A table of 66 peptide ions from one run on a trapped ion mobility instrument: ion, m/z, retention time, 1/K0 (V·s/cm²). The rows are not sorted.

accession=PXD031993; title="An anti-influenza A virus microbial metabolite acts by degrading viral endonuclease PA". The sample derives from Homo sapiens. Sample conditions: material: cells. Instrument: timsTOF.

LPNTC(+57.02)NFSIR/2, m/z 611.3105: 37.0 min, 1/K0 0.910
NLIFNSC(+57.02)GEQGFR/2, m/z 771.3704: 47.7 min, 1/K0 1.007
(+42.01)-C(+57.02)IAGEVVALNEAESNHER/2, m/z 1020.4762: 33.9 min, 1/K0 1.267
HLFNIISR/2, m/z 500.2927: 37.8 min, 1/K0 0.864
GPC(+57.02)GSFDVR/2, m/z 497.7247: 19.9 min, 1/K0 0.845
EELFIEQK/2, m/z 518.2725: 33.7 min, 1/K0 0.875
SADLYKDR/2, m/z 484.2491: 7.8 min, 1/K0 0.842
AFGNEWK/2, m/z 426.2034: 23.0 min, 1/K0 0.760
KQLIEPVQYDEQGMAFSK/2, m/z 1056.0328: 44.7 min, 1/K0 1.208
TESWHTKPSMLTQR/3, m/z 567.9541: 19.4 min, 1/K0 0.850
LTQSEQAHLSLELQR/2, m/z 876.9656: 34.3 min, 1/K0 1.156
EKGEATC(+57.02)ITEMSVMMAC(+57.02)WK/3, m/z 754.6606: 66.8 min, 1/K0 1.014
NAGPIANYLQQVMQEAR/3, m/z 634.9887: 52.1 min, 1/K0 0.864
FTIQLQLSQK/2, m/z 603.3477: 53.8 min, 1/K0 0.947
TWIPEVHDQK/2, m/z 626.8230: 28.5 min, 1/K0 0.967
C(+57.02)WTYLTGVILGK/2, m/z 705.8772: 76.0 min, 1/K0 1.009
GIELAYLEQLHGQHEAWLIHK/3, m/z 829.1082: 59.6 min, 1/K0 1.050
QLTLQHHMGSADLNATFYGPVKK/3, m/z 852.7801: 38.3 min, 1/K0 1.113
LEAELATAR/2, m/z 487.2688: 20.6 min, 1/K0 0.830
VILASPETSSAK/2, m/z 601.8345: 22.4 min, 1/K0 0.937
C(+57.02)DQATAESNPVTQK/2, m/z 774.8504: 10.4 min, 1/K0 1.027
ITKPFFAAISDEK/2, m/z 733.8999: 44.0 min, 1/K0 1.062
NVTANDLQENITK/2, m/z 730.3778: 28.3 min, 1/K0 1.004
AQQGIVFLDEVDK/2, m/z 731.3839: 57.9 min, 1/K0 1.007
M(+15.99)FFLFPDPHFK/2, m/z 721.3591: 72.3 min, 1/K0 1.002
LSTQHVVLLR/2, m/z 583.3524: 41.8 min, 1/K0 0.927
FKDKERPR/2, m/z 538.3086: 2.1 min, 1/K0 0.860
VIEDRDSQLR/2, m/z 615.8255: 9.0 min, 1/K0 0.962
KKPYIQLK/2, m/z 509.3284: 10.0 min, 1/K0 0.892
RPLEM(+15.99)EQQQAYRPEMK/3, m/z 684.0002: 14.1 min, 1/K0 0.920
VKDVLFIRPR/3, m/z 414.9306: 28.8 min, 1/K0 0.764
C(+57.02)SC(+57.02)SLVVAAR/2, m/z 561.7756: 22.0 min, 1/K0 0.893
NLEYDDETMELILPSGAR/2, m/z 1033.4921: 70.8 min, 1/K0 1.183
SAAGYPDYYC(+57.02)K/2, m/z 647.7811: 21.9 min, 1/K0 0.928
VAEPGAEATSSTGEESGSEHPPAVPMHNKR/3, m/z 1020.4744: 15.8 min, 1/K0 1.131
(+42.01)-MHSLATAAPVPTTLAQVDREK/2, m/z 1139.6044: 55.2 min, 1/K0 1.315
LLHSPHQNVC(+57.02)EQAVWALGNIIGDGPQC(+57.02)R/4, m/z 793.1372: 68.9 min, 1/K0 0.901
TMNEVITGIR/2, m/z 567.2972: 36.7 min, 1/K0 0.873
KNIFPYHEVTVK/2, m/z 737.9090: 27.4 min, 1/K0 1.002
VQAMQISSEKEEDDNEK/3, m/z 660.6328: 13.4 min, 1/K0 0.917
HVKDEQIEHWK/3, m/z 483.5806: 8.6 min, 1/K0 0.797
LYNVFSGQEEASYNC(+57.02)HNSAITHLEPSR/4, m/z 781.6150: 46.7 min, 1/K0 1.015
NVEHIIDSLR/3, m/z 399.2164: 40.4 min, 1/K0 0.771
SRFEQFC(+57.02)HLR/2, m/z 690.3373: 20.9 min, 1/K0 1.001
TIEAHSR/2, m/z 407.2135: 3.9 min, 1/K0 0.793
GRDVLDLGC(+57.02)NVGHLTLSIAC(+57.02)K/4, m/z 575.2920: 61.2 min, 1/K0 0.858
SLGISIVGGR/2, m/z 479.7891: 43.3 min, 1/K0 0.829
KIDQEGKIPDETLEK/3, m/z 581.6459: 18.7 min, 1/K0 0.870
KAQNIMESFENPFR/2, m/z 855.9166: 56.9 min, 1/K0 1.082
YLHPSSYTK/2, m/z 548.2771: 9.8 min, 1/K0 0.889
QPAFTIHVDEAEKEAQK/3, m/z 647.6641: 30.5 min, 1/K0 0.917
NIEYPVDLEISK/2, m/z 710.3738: 55.3 min, 1/K0 0.986
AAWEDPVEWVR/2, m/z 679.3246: 65.2 min, 1/K0 0.941
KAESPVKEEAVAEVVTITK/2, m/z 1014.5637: 37.9 min, 1/K0 1.219
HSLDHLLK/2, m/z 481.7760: 15.2 min, 1/K0 0.864
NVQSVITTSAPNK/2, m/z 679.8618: 23.6 min, 1/K0 0.968
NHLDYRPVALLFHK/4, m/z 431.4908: 45.8 min, 1/K0 0.776
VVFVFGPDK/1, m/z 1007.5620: 52.3 min, 1/K0 1.199
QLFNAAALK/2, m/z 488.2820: 12.7 min, 1/K0 0.864
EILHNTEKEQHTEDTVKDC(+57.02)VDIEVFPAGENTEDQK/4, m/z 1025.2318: 40.0 min, 1/K0 1.015
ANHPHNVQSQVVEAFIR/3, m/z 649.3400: 38.7 min, 1/K0 0.879
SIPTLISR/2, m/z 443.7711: 37.7 min, 1/K0 0.813
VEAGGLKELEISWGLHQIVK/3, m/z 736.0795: 65.9 min, 1/K0 0.991
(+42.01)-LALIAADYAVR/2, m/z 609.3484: 62.4 min, 1/K0 0.941
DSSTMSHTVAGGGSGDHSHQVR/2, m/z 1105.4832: 7.2 min, 1/K0 1.174
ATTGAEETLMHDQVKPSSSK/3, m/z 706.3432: 17.5 min, 1/K0 0.933